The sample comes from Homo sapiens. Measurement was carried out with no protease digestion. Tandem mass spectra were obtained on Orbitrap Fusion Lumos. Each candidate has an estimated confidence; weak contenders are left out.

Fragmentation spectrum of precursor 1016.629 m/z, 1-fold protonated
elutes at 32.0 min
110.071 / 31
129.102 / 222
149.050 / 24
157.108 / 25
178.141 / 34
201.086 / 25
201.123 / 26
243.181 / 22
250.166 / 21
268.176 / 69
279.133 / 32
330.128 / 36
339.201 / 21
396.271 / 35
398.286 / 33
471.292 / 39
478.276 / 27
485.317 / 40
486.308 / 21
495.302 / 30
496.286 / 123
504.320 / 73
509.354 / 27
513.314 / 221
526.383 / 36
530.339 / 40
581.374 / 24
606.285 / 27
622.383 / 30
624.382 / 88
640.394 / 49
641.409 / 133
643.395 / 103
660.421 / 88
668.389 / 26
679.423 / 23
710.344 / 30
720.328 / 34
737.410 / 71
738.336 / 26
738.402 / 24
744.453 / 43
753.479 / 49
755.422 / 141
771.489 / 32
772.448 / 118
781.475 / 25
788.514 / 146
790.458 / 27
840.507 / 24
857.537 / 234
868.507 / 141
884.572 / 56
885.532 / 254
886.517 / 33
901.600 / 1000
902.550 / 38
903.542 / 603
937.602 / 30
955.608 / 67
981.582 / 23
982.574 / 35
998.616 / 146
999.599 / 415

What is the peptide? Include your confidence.
DLKRKMIL - 99%

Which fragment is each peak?
504.320 y_4, 660.421 y_5, 788.514 y_6, 901.600 y_7, 513.314 b_4, 641.409 b_5, 772.448 b_6, 885.532 b_7, 486.308 y_4-H2O, 643.395 y_5-NH3, 771.489 y_6-NH3, 884.572 y_7-NH3, 495.302 b_4-H2O, 496.286 b_4-NH3, 624.382 b_5-NH3, 755.422 b_6-NH3, 868.507 b_7-NH3, 201.123 a_2, 485.317 a_4, 744.453 a_6, 857.537 a_7, 998.616 prec-H2O, 999.599 prec-NH3, 398.286 LKR internal, 526.383 LKRK internal

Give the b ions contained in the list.
b4, b5, b6 and b7.

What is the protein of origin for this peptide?
DNA replication licensing factor MCM2 (MCM2, P49736), residues 894 to 901.

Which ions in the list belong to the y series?
y4, y5, y6 and y7.